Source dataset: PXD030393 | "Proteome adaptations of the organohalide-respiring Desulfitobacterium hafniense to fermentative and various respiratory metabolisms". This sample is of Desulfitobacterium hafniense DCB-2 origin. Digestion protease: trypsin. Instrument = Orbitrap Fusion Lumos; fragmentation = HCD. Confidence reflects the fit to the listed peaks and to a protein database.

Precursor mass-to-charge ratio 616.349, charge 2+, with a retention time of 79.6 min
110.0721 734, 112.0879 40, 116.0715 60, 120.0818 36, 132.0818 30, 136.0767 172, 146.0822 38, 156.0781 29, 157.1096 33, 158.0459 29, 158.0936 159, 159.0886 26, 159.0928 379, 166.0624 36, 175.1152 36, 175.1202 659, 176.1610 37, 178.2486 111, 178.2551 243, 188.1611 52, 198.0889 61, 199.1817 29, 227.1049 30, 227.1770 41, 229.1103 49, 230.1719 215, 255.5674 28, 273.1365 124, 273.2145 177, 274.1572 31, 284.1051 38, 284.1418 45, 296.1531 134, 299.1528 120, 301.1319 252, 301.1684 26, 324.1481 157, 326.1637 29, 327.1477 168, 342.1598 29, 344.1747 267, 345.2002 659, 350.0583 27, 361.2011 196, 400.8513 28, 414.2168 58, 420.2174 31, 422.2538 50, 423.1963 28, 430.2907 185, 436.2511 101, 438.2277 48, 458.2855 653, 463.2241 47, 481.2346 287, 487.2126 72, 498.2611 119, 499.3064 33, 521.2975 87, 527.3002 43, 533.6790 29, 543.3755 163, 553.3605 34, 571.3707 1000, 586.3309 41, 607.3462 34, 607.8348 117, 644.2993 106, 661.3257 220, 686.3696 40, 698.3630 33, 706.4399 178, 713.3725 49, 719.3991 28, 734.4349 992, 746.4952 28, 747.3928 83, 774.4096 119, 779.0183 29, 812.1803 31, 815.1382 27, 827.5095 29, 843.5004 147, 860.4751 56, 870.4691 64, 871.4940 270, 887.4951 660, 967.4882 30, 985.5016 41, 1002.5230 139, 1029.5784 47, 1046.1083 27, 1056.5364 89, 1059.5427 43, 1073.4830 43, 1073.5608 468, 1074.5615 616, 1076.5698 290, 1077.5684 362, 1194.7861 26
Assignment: [TMT6plex]-DLIYHWR 99%
Mods: a TMT 6/10/11-plex tag on the N-terminus
Chemical formula: C56[13C]4H87N14[15N]O13
Share of listed intensity explained: 68%
Backbone bonds with an ion: 6 of 6
Protein: Type III pantothenate kinase (coaX, B8FZE5)
Organism: Desulfitobacterium hafniense
Order not shown by the fragments: none
Fragment annotation:
- y1, 175.1202
- y2, 361.2011
- y3, 498.2611
- y4, 661.3257
- y5, 774.4096
- y6, 887.4951
- b1, 345.2002
- b2, 458.2855
- b3, 571.3707
- b4, 734.4349
- b5, 871.4940
- b5++, 436.2511
- y1-H2O, 157.1096
- y1-NH3, 158.0936
- y2-NH3, 344.1747
- y3-NH3, 481.2346
- y4-NH3, 644.2993
- y6-NH3, 870.4691
- b3-H2O, 553.3605
- a2, 430.2907
- a3, 543.3755
- a4, 706.4399
- a5, 843.5004
- precursor-H2O++, 607.3462
- precursor-NH3++, 607.8348
- LI-CO internal, 199.1817
- LI internal, 227.1770
- YH-CO internal, 273.1365
- HW-CO internal, 296.1531
- YH internal, 301.1319
- HW internal, 324.1481
- IYH internal, 414.2168
- YHW internal, 487.2126
- LIYH internal, 527.3002
- imm(H), 110.0721
- imm(R-NH3), 112.0879
- imm(Y), 136.0767
- imm(W), 159.0928
- whole tag, 230.1719